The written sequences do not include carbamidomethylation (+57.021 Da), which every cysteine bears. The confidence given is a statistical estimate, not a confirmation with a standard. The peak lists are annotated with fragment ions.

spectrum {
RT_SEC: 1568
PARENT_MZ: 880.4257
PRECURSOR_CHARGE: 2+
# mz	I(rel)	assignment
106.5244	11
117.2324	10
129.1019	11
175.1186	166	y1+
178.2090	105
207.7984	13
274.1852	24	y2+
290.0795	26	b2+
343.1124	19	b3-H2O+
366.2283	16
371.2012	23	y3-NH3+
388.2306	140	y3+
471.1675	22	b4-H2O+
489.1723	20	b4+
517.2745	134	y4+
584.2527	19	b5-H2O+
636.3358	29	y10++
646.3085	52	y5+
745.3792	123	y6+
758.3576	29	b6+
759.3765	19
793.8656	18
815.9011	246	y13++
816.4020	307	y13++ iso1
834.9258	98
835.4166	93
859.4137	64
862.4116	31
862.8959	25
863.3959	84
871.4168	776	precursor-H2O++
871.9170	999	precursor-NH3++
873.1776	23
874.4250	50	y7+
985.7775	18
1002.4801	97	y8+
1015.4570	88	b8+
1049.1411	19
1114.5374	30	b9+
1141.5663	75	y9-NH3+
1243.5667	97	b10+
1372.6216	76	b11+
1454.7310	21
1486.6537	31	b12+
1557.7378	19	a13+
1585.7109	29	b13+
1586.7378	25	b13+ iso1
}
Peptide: ECAQLRQEVEENVR
ID confidence: 0.99
Could also be: none
Explained intensity: 85%
Bonds covered: 11 of 13
Neutral mass: 1758.837 Da

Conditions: Recorded for this sample: run type: standard; material: synthetic tryptic peptide pool. Spectra were recorded on Orbitrap Fusion ETD using HCD fragmentation. Material: synthetic peptides.